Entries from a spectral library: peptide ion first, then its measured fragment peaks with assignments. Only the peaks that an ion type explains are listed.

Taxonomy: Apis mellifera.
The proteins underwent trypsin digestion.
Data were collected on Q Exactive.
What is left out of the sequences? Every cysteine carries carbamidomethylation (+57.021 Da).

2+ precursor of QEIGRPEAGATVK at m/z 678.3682
129.103	70	y1-H2O
130.087	23	y1-NH3
147.113	33	y1
230.113	7	a2
240.097	11	b2-H2O
246.182	12	y2
258.109	11	b2
347.229	6	y3
496.252	8	b10-H2O(2+)
567.289	7	b5-NH3
584.314	6	b5
669.364	18	p-H2O(2+)
772.424	10	y8
810.409	9	b7
864.420	6	b8-NH3
921.444	12	b9-NH3
985.536	8	y10
991.495	5	b10-H2O
992.482	14	b10-NH3
1009.508	17	b10
1082.560	19	a11
1092.545	36	b11-H2O
1093.529	14	b11-NH3
1098.626	11	y11
1110.552	31	b11
1181.627	33	a12
1209.632	13	b12
1355.737	100	p
Est. probability: 99%

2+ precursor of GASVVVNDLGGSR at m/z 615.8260
129.066	7	b2
175.119	10	y1
198.087	17	b3-H2O
216.098	15	b3
258.144	2	ASV internal
268.165	3	SVV-H2O internal
286.175	2	SVV internal
297.155	25	b4-H2O
315.165	13	b4
376.194	9	y4
386.242	2	a5
396.224	4	b5-H2O
414.232	2	b5
489.277	43	y5
604.303	10	y6
700.339	2	y7-H2O
701.318	4	y7-NH3
718.347	52	y7
800.387	5	y8-NH3
817.415	100	y8
899.461	2	y9-NH3
916.483	97	y9
1102.573	2	y11
Est. probability: 99%